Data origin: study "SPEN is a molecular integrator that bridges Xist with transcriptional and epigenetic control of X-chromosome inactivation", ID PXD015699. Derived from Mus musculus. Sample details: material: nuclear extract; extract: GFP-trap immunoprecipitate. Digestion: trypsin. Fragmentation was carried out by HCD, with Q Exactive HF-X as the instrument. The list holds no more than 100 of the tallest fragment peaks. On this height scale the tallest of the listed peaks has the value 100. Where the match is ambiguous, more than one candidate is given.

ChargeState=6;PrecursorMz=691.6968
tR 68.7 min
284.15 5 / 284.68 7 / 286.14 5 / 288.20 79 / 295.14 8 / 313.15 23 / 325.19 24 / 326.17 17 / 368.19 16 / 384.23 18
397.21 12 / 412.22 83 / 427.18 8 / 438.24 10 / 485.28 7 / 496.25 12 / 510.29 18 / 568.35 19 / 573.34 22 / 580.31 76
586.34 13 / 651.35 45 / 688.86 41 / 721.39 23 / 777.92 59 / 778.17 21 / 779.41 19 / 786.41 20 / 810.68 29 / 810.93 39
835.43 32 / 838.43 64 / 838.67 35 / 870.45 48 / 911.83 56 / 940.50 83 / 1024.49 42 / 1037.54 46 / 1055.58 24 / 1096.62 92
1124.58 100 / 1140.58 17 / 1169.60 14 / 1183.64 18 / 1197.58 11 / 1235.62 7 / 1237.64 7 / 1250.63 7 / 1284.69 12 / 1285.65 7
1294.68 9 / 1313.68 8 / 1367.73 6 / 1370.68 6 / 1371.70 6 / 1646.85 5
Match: SPQVPAAQQMLNFPEKNKEKPIDLQNFGLRTDIYSK
Confidence in the match: high
Modifications: none | Elemental formula: C185H294N50O56S | Theoretical neutral mass: 4144.1415 Da | Mass error: -1.1 ppm | Protein match: SWI/SNF complex subunit SMARCC1 (Smarcc1, P97496) | Location: 572-607 | Species: Mus musculus | Order not shown by the fragments: S1-Q3, P5-A6, Q9-F13, P14-K20, P21-I22, L24-Q25, N26-D32, Y34-K36
Fragment annotation:
| m/z | ion |
|---|---|
| 1124.58 | b20-H2O(2+) |
| 412.22 | b4 |
| 940.50 | y16(2+) |
| 580.31 | b6 |
| 777.92 | y13(2+) |
| 911.83 | y23(3+) |
| 651.35 | b7 |
| 688.86 | prec-NH3(6+) |
| 835.43 | y14(2+) |
| 325.19 | internal PQV |
| 313.15 | b3 |
| 779.41 | b8 |
| 384.23 | a4 |
| 510.29 | y4 |
| 368.19 | internal PAAQ |
| 397.21 | y3 |
| 496.25 | internal PAAQQ |
| 1313.68 | y11 |
| 295.14 | b3-H2O |